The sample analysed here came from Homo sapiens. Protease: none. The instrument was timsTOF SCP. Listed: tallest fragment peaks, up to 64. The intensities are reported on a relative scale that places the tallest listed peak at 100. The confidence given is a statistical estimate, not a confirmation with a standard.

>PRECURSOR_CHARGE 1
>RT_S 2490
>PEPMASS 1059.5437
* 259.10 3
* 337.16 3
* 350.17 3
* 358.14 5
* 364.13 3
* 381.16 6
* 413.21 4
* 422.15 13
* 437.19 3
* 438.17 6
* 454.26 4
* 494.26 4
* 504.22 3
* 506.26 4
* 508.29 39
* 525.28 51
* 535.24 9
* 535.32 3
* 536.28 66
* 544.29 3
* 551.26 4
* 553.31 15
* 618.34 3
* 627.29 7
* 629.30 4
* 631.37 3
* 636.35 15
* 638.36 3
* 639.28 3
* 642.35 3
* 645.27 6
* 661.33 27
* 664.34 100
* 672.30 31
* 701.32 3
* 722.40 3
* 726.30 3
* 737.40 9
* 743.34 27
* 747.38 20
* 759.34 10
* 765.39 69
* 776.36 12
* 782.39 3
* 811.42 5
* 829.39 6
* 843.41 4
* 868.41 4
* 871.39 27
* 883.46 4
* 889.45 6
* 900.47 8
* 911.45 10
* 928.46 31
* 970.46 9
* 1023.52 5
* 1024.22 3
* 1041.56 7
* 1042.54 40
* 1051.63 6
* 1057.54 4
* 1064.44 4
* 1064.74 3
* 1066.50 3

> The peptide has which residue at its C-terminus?
Leucine or isoleucine (L/I)

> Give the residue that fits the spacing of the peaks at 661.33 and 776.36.
The distance between the peaks is 115.03, which fits the residue mass of aspartate (D), 115.03.

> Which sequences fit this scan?
GLIDHQTYL
Reliability: 99%

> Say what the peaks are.
y_5+ 661.33
y_6+ 776.36
y_7+ 889.45
b_5+ 536.28
b_6+ 664.34
b_7+ 765.39
b_8+ 928.46
y_4-H2O+ 506.26
y_6-NH3+ 759.34
b_7-H2O+ 747.38
a_5+ 508.29
a_6+ 636.35
a_7+ 737.40
a_8+ 900.47
int DHQ 381.16